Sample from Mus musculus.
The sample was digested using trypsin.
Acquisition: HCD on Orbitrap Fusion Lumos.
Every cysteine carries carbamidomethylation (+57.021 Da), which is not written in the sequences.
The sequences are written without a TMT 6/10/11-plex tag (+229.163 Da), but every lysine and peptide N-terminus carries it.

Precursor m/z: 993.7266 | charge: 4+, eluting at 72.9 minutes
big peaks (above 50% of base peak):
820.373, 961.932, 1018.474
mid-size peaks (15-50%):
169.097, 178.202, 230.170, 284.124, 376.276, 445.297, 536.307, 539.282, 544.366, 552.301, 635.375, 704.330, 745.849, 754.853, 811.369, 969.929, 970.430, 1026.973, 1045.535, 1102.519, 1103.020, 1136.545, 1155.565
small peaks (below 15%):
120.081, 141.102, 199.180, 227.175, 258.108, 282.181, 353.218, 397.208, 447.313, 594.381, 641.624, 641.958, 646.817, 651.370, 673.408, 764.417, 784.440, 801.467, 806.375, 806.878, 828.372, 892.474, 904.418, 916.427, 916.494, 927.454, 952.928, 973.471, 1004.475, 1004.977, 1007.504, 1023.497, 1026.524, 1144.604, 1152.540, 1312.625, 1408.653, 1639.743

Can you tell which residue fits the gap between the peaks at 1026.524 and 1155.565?
The observed gap, 129.041, agrees with the residue mass of glutamate (E), 129.043.

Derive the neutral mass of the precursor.
With 1.00728 as the proton mass, (m/z − 1.00728) × 4 = 3970.877 Da.

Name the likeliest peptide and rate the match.
AHCLSEVEHDTMPADLP[Oxidation]AIAADFVEDQEVCK (confidence 0.85); alternatively AHCLSEVEHDTM[Oxidation]PADLPAIAADFVEDQEVCK (confidence 0.10)
The doubt is over which residue is modified.

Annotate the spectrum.
- 120.081: imm(F)
- 141.102: int(PA-CO)
- 169.097: int(PA)
- 230.170: intact tag
- 258.108: int(QE)
- 284.124: int(PAD)
- 376.276: y1
- 397.208: int(PADL)
- 536.307: y2
- 635.375: y3
- 641.624: b15+++
- 641.958: b15+++ isotope
- 646.817: b9++
- 704.330: b10++
- 745.849: b11-H2O++
- 754.853: b11++
- 764.417: y4
- 811.369: b12-H2O++
- 820.373: b12++
- 892.474: y5
- 904.418: b14++
- 927.454: b6
- 952.928: b15-H2O++
- 961.932: b15++
- 1007.504: y6
- 1018.474: b16++
- 1026.524: b7
- 1136.545: y7
- 1155.565: b8
- 1639.743: b12

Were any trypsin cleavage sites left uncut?
Missed sites: 0.

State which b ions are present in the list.
b6, b7, b8, b9, b10, b11, b12, b14, b15 and b16.

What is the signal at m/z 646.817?
Assignment for m/z 646.817: b9++, i.e. the first 9 residues (AHCLSEVEH), charge 2+.